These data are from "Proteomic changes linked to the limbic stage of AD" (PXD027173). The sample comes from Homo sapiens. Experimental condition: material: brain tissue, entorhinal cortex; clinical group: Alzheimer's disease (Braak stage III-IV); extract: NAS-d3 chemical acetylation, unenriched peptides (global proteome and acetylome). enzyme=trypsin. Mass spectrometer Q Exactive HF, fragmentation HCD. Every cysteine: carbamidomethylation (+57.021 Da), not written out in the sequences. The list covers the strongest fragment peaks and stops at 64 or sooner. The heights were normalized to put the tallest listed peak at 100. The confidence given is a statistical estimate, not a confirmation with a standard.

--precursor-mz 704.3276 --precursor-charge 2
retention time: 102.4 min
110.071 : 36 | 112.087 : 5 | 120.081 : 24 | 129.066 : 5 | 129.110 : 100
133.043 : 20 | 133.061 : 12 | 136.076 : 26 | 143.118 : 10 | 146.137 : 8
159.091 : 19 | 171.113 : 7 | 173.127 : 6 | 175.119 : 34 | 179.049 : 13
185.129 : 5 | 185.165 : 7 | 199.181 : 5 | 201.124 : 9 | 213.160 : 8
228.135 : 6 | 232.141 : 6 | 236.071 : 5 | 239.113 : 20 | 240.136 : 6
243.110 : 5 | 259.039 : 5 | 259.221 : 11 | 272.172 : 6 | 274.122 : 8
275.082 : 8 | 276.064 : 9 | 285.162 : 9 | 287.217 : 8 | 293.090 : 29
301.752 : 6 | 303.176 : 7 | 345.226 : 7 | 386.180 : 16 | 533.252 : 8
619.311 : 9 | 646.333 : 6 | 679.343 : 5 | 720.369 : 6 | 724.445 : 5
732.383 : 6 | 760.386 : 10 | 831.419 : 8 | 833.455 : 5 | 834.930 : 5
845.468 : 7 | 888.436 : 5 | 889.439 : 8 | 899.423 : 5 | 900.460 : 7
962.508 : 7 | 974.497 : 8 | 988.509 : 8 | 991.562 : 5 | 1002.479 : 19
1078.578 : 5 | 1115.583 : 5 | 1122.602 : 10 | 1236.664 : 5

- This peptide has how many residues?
  Residue count: 12.

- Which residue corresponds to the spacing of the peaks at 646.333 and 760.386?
  Between the peaks lies a gap of 114.053, matching asparagine (N), for which the residue mass is 114.043.

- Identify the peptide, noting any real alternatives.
  THFFLNAGNLCN (firm, 99%)

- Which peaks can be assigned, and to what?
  {"110.071": "imm. H", "120.081": "imm. F", "133.043": "imm. C(cam)", "133.061": "y1", "239.113": "b2", "243.110": "internal-NAG", "275.082": "y2-H2O", "276.064": "y2-NH3", "293.090": "y2", "386.180": "b3", "533.252": "b4", "646.333": "b5", "732.383": "a6", "760.386": "b6", "831.419": "b7", "888.436": "b8", "1002.479": "b9"}

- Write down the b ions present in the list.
  b2, b3, b4, b5, b6, b7, b8 and b9.